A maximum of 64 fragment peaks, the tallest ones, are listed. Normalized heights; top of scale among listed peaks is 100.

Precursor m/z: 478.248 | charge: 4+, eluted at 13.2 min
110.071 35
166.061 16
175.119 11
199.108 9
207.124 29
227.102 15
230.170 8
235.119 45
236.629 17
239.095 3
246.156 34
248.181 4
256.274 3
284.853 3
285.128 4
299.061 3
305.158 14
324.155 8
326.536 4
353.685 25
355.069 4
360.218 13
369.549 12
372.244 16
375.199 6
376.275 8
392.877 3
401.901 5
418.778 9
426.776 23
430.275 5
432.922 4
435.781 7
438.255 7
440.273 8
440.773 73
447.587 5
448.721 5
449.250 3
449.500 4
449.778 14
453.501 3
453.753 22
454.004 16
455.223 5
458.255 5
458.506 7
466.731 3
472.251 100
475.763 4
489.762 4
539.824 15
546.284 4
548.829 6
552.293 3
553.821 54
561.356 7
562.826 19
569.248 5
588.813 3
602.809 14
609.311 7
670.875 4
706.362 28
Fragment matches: y1 (175.12) | y2 (246.16) | y3 (375.20) | y4 (472.25) | y4^2 (236.63) | y5 (609.31) | y5^2 (305.16) | y6 (706.36) | y6^2 (353.69) | y8^2 (466.73) | b4^2 (489.76) | b6^2 (602.81) | y4-NH3 (455.22) | b3-H3PO4^2 (372.24) | b4-H3PO4^2 (440.77) | b6-H3PO4^2 (553.82) | b8-H3PO4^2 (670.88) | precursor-H3PO4^4 (453.75) | internal PE-CO (199.11) | internal HP-CO (207.12) | internal PE (227.10) | internal HP (235.12) | internal PEP (324.16) | imm(H) (110.07) | whole tag (230.17) | precursor-H3PO4^4 13C (454.00)
Assignment: (tmt)-S(ph)K(tmt)SHPEPHPEAR
Confidence in the match: 0.55
Runners-up: (tmt)-SK(tmt)S(ph)HPEPHPEAR (prob. 0.40)
The peaks do not settle the modification site.
Source protein: Biorientation of chromosomes in cell division protein 1-like 1 isoform X1 (bod1l1, A0A8M3B8C2) | Organism: Danio rerio | Precursor neutral mass: 1908.963 Da

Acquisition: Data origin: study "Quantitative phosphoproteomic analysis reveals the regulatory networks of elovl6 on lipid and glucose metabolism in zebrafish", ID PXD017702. The sample analysed here came from Danio rerio. Sample details: material: liver; extract: IMAC phosphopeptide enrichment; tmt mix: wild type and elovl6 knockout livers. Enzymatic digestion was performed using trypsin. MS2 spectra: HCD, acquired on Q Exactive Plus.